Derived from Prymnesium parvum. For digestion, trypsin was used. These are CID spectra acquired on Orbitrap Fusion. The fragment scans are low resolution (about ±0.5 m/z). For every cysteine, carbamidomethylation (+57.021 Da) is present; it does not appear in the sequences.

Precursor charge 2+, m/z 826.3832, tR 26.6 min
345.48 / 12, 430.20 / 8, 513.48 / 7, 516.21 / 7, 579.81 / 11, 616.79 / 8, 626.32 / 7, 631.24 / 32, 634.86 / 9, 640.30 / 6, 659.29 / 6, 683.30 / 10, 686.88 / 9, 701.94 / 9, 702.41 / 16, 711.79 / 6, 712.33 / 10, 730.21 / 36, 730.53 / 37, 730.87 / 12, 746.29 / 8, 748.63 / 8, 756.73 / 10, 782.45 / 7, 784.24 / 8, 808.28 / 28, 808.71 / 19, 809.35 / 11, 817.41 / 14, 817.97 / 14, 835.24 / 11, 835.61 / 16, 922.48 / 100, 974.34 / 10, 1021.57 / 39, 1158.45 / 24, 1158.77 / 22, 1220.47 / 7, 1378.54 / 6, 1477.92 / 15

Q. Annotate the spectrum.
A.
mz,ion
922.48,y9+
1021.57,y10+
730.53,b6+
631.24,b5+
1158.45,y11+
835.61,y8+
702.41,a6+
1477.92,b14+
345.48,y3+
579.81,y11++
974.34,b9-NH3+
712.33,b6-H2O+
634.86,y12-H2O++
748.63,y7+
1220.47,b11+
1378.54,b13+

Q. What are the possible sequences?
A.
1. SYDQHVSSSTQSAVR (confidence 0.99)

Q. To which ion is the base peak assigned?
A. m/z 922.48 = y9+; the last 9 residues (SSSTQSAVR), charge 1+.